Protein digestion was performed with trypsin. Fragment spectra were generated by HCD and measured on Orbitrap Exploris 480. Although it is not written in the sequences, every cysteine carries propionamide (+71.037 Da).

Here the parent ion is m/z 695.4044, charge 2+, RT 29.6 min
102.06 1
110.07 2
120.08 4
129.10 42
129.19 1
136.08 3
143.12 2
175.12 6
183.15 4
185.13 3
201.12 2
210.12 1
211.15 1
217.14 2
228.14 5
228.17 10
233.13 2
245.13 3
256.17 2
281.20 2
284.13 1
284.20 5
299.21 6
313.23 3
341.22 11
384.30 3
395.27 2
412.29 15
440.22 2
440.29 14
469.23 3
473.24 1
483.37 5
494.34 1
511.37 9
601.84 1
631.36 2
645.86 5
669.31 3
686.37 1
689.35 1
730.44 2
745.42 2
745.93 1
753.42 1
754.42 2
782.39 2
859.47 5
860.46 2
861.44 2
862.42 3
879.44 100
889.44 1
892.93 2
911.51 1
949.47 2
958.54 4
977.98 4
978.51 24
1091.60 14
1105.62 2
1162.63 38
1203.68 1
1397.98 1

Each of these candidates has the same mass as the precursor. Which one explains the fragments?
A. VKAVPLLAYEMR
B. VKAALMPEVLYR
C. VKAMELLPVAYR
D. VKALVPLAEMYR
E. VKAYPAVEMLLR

D fits best. Matching b and y ions: 8 for A, 6 for B, 6 for C, 14 for D and 6 for E.

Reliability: 99%
Explained peaks: 102.06 is E immonium; 136.08 is Y immonium; 175.12 is y1; 185.13 is internal AL; 211.15 is b2-NH3; 228.17 is b2; 281.20 is b3-H2O; 284.20 is internal ALV; 299.21 is b3; 313.23 is internal KAL; 384.30 is a4; 395.27 is b4-NH3; 412.29 is b4; 440.22 is y7++; 469.23 is y3; 483.37 is a5; 494.34 is b5-NH3; 511.37 is b5; 645.86 is y11++; 669.31 is y5; 782.39 is y6; 861.44 is y7-H2O; 862.42 is y7-NH3; 879.44 is y7; 978.51 is y8; 1091.60 is y9; 1162.63 is y10